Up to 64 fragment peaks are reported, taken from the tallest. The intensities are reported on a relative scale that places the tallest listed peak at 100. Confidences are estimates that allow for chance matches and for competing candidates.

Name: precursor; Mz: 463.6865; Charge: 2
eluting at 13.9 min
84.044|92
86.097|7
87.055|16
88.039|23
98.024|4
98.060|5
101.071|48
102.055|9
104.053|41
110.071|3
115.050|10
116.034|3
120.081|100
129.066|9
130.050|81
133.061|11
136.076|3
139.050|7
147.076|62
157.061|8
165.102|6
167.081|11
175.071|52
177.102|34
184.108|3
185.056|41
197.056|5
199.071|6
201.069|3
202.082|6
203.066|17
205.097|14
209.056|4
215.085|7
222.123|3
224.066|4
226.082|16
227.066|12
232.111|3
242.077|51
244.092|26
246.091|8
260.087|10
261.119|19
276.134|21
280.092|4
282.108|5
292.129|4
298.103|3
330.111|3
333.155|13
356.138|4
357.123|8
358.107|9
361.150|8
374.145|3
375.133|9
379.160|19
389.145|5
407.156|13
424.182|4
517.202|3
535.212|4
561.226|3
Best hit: DSGFQMNQ [99%]
PTMs: none | Elemental formula: C37H55N11O15S | Calculated monoisotopic mass: 925.3600 Da | Mass error: -1.7 ppm | Bonds covered: 6 of 7 | Taxon: Homo sapiens | Termini: one end was not made by the enzyme | Order taken from the database: D1-S2
Peak assignments: {"imm Q-NH3": 84.044, "imm N": 87.055, "a1": 88.039, "imm Q": 101.071, "imm M": 104.053, "imm F": 120.081, "y1-H2O": 129.066, "y1-NH3": 130.050, "y1": 147.076, "a2": 175.071, "internal GF-CO": 177.102, "b2-H2O": 185.056, "b2": 203.066, "internal GF": 205.097, "b3-H2O": 242.077, "y2-NH3": 244.092, "internal MN": 246.091, "b3": 260.087, "y2": 261.119, "internal FQ": 276.134, "internal SGF": 292.129, "internal GFQ": 333.155, "y3-NH3": 375.133, "a4": 379.160, "b4-H2O": 389.145, "b4": 407.156, "b5-H2O": 517.202, "b5": 535.212}

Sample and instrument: The sample is from Homo sapiens. Sample details: material: conditioned medium; strain: follower subpopulation. The proteins underwent trypsin digestion. Measured on Thermo Orbitrap Fusion Lumos Tribrid (HCD).